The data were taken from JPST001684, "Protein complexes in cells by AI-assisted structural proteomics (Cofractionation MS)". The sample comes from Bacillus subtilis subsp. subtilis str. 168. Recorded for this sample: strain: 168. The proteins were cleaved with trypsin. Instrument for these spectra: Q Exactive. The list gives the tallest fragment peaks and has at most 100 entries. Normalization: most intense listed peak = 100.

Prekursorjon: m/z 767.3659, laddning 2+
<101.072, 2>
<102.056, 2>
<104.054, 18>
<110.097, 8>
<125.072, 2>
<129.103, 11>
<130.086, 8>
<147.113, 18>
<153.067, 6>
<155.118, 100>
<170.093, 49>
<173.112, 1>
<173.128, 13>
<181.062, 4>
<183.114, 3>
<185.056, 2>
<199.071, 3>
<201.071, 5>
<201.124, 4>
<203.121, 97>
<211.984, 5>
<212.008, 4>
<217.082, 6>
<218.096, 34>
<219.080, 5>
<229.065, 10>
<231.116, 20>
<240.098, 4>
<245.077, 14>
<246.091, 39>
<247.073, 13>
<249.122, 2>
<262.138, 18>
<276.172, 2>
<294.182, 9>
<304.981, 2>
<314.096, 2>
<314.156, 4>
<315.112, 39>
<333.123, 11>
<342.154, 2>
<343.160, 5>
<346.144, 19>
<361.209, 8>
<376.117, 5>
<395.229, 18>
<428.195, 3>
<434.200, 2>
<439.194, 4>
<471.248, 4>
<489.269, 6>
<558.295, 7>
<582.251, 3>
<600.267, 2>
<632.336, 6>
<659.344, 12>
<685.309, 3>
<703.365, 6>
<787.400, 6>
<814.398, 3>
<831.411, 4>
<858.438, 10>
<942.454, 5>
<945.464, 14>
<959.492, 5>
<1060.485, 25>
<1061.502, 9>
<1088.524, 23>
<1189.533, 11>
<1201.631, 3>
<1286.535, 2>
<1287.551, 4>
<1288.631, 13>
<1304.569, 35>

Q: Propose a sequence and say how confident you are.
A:
1) NMSIEQQAE[Methyl]QVDK (strong)

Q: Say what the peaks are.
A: 147.113 [y(1)], 262.138 [y(2)], 361.209 [y(3)], 489.269 [y(4)], 632.336 [y(5)], 703.365 [y(6)], 831.411 [y(7)], 959.492 [y(8)], 1088.524 [y(9)], 1288.631 [y(11)], 246.091 [b(2)], 333.123 [b(3)], 129.103 [y(1)-H2O], 130.086 [y(1)-NH3], 471.248 [y(4)-H2O], 814.398 [y(7)-NH3], 942.454 [y(8)-NH3], 229.065 [b(2)-NH3], 315.112 [b(3)-H2O], 428.195 [b(4)-H2O], 685.309 [b(6)-H2O], 218.096 [a(2)], 343.160 [internal-QAE[Methyl]], 101.072 [immonium Q], 102.056 [immonium E], 104.054 [immonium M]

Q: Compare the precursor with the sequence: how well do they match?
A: Calculated m/z: 767.3643; error: +2.1 ppm.

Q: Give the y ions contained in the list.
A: y1, y2, y3, y4, y5, y6, y7, y8, y9 and y11.

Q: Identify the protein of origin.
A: Inosine-5'-monophosphate dehydrogenase (guaB, P21879), residues 75 to 87.

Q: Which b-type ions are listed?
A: b2 and b3.